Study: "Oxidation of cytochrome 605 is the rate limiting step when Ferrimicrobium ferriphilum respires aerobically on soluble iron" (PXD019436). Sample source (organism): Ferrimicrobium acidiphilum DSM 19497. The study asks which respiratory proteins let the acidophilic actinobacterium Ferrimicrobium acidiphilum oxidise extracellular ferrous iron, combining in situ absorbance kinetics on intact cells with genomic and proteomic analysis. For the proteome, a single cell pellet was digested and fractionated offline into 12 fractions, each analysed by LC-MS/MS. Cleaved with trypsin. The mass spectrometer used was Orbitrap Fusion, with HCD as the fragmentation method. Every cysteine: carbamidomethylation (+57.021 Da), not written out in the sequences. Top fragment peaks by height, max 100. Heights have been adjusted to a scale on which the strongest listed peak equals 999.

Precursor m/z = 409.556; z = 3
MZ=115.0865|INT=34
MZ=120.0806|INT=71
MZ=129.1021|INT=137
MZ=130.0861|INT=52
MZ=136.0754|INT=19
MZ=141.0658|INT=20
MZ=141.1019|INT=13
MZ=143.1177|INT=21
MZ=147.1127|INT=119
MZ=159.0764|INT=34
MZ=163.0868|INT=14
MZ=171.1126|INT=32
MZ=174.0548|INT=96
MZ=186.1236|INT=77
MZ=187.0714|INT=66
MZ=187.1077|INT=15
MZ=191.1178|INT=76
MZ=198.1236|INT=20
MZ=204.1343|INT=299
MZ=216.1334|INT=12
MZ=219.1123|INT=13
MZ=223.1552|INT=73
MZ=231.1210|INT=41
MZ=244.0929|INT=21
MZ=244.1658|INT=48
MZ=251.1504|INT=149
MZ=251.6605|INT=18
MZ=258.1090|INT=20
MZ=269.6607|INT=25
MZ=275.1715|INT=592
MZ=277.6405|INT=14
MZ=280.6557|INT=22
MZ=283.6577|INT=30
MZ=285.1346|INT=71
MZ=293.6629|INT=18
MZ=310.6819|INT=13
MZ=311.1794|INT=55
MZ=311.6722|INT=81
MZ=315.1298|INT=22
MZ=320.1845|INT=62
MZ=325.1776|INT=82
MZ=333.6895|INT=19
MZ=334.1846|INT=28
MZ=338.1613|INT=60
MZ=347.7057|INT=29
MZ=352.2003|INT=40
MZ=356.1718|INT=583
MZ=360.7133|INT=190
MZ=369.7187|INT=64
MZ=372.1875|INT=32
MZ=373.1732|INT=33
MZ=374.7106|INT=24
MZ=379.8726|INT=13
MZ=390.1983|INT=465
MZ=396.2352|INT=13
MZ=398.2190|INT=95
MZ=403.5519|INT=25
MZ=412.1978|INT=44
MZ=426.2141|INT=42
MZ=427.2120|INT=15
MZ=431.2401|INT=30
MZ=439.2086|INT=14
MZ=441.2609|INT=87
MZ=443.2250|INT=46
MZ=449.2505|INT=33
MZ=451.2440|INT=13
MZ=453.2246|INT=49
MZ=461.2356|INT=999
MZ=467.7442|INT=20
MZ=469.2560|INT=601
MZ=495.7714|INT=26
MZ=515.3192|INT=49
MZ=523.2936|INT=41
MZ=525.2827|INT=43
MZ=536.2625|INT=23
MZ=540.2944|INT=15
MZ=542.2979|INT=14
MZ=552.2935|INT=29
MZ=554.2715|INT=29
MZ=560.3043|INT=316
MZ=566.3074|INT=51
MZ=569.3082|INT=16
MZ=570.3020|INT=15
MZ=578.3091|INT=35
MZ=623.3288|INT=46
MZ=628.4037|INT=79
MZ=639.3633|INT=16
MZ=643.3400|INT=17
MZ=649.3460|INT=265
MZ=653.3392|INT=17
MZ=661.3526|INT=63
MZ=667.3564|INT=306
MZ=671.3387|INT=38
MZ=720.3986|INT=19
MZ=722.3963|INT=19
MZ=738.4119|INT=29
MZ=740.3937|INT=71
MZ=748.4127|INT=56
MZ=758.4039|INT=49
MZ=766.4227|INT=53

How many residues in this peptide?
12 amino acid residues.

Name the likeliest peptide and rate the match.
AFHLPTVADAGK
Estimated confidence: 99%

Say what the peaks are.
F immonium at 120.0806, y1-H2O+ at 129.1021, y1-NH3+ at 130.0861, int(VA-CO) at 143.1177, y1+ at 147.1127, int(AD-CO) at 159.0764, int(VA) at 171.1126, y2-H2O+ at 186.1236, int(AD) at 187.0714, y2-NH3+ at 187.1077, a2+ at 191.1178, y2+ at 204.1343, b2+ at 219.1123, int(HL-CO) at 223.1552, y5++ at 231.1210, int(DAG) at 244.0929, int(HL) at 251.1504, int(ADA) at 258.1090, y3+ at 275.1715, y6++ at 280.6557, b5++ at 283.6577, int(FH) at 285.1346, int(ADAG) at 315.1298, b6-H2O++ at 325.1776, b6++ at 334.1846, b3-H2O+ at 338.1613, b3+ at 356.1718, y4-H2O+ at 372.1875, y4-NH3+ at 373.1732, b7-H2O++ at 374.7106, y4+ at 390.1983, int(FHL) at 398.2190, precursor-H2O+++ at 403.5519, a4+ at 441.2609, y5-H2O+ at 443.2250, int(HLPT) at 449.2505, b4-H2O+ at 451.2440, y5+ at 461.2356, b9-H2O++ at 467.7442, b4+ at 469.2560, y10-H2O++ at 495.7714, y6-H2O+ at 542.2979, y6+ at 560.3043, b5+ at 566.3074, y11-H2O++ at 569.3082, y11++ at 578.3091, a6+ at 639.3633, y7-H2O+ at 643.3400, b6-H2O+ at 649.3460, y7+ at 661.3526, b6+ at 667.3564, y8-H2O+ at 740.3937, b7-H2O+ at 748.4127, y8+ at 758.4039, b7+ at 766.4227

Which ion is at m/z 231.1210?
Ion: y5++. m/z: 231.1210. Corresponds to the last 5 residues (ADAGK), charge 2+.

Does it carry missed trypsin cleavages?
Zero missed sites.